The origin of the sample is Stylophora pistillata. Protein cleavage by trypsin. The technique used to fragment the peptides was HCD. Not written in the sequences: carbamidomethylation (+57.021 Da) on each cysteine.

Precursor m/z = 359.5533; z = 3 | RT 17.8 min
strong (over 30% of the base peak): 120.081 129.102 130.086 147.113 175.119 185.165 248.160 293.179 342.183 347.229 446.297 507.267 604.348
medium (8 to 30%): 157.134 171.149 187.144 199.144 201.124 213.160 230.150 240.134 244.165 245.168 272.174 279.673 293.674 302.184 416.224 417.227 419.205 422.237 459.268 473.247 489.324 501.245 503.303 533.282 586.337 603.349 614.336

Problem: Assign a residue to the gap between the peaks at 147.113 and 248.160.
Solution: Between the peaks lies a gap of 101.047, matching threonine (T), for which the residue mass is 101.048.

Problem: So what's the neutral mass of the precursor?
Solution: 1075.638 Da [(m/z − 1.00728) × 3].

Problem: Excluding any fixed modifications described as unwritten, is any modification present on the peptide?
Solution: No modification to report.

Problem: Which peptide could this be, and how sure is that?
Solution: QKNFLVVTK, probability 99%

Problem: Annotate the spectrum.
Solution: [(147.11, "y1"), (248.16, "y2"), (347.23, "y3"), (446.30, "y4"), (129.10, "y1-18"), (130.09, "y1-17"), (230.15, "y2-18"), (240.13, "b2-17"), (120.08, "b2-18^2+"), (501.25, "b4-17"), (614.34, "b5-17"), (171.15, "internal-VV-28"), (185.17, "internal-LV-28"), (199.14, "internal-VV"), (201.12, "internal-VT"), (213.16, "internal-LV")]